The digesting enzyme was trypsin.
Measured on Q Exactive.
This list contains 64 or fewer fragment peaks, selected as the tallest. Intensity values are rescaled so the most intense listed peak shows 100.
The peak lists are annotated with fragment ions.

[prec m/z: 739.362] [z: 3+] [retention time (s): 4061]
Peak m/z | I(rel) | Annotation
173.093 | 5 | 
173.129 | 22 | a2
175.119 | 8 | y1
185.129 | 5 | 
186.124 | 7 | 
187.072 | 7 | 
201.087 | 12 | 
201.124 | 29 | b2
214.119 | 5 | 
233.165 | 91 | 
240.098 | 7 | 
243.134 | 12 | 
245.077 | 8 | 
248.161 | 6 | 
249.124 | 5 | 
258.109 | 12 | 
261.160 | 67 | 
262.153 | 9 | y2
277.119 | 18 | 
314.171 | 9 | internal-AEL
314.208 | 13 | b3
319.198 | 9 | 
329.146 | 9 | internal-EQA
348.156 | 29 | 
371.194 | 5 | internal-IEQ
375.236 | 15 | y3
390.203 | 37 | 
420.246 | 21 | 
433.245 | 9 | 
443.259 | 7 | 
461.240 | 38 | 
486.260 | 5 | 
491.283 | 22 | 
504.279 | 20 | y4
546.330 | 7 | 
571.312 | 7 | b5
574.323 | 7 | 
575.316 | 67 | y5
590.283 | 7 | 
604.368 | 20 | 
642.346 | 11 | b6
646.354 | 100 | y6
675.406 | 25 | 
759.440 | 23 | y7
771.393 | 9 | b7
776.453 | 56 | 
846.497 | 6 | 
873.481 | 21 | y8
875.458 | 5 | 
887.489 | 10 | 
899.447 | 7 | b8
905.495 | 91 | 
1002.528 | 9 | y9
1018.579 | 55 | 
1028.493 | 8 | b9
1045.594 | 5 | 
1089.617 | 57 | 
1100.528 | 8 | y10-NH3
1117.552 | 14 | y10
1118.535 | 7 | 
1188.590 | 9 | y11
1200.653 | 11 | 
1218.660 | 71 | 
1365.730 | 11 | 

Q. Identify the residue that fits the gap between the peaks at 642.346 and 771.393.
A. Measured gap 129.047 versus residue mass 129.043: a match to glutamate (E).

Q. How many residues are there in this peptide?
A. It contains 20 residues.

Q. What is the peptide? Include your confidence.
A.
* SLIEQAEQEADENLAAELSR | 99%
Probably co-isolated: IFEALETALATATK (2+, m/z 739.91): 248.161 = y2, 261.160 = b2, 319.198 = y3, 390.203 = b3, 420.246 = y4, 461.240 = b4, 491.283 = y5, 574.323 = b5, 604.368 = y6, 675.406 = y7, 776.453 = y8, 875.458 = b8, 905.495 = y9, 1018.579 = y10, 1089.617 = y11, 1218.660 = y12, 1365.730 = y13